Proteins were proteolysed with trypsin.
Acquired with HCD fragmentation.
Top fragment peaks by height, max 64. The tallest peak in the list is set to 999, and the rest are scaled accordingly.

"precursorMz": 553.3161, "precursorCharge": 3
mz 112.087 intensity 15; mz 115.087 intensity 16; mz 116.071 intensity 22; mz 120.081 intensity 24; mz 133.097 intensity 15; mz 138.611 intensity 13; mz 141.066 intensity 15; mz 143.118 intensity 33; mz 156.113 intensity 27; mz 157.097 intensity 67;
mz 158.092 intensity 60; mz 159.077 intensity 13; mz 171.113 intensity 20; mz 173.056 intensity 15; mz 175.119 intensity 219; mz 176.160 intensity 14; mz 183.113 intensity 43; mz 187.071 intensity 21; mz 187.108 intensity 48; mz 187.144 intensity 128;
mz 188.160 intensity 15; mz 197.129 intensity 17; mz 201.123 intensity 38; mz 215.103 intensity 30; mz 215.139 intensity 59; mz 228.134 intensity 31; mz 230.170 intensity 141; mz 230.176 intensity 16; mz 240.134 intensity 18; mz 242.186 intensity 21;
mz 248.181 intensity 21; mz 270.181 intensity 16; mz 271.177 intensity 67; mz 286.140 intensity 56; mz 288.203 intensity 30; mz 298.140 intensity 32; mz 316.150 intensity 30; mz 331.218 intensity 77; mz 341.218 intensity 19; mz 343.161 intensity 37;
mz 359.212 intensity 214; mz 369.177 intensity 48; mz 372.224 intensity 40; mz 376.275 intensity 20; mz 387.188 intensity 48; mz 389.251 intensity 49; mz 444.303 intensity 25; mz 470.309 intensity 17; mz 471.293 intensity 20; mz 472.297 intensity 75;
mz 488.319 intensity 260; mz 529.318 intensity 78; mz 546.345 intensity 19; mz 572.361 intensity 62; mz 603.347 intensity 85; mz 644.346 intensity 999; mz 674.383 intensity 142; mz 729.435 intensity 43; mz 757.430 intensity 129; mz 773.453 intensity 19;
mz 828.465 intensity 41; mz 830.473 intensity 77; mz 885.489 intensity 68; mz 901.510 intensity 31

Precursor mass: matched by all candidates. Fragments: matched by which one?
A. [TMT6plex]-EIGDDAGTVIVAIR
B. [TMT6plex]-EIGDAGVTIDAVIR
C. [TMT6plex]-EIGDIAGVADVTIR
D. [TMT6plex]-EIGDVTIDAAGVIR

C, [TMT6plex]-EIGDIAGVADVTIR. Ion types: b and y; matched: 6 for A, 6 for B, 16 for C and 6 for D.

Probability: 99%
Identified fragments: 112.087 imm R-NH3, 143.118 int(IG-CO), 157.097 int(GV), 158.092 y1-NH3, 159.077 int(AD-CO), 171.113 int(IG), 173.056 int(GD), 175.119 y1, 183.113 int(VT-H2O), 187.071 int(AD), 187.108 int(DV-CO), 187.144 int(TI-CO), 197.129 int(TI-H2O), 201.123 int(VT), 215.103 int(DV), 215.139 int(TI), 228.134 int(AGV), 230.170 whole tag, 271.177 y2-NH3, 286.140 int(IGD), 288.203 y2, 298.140 int(DVT-H2O), 316.150 int(DVT), 331.218 a1, 341.218 int(IAGV), 343.161 int(GVAD), 359.212 b1, 372.224 y3-NH3, 387.188 int(ADVT), 389.251 y3, 444.303 a2, 470.309 y4-H2O, 471.293 y4-NH3, 472.297 b2, 488.319 y4, 529.318 b3, 603.347 y5, 644.346 b4, 674.383 y6, 729.435 a5, 757.430 b5, 773.453 y7, 828.465 b6, 830.473 y8, 885.489 b7, 901.510 y9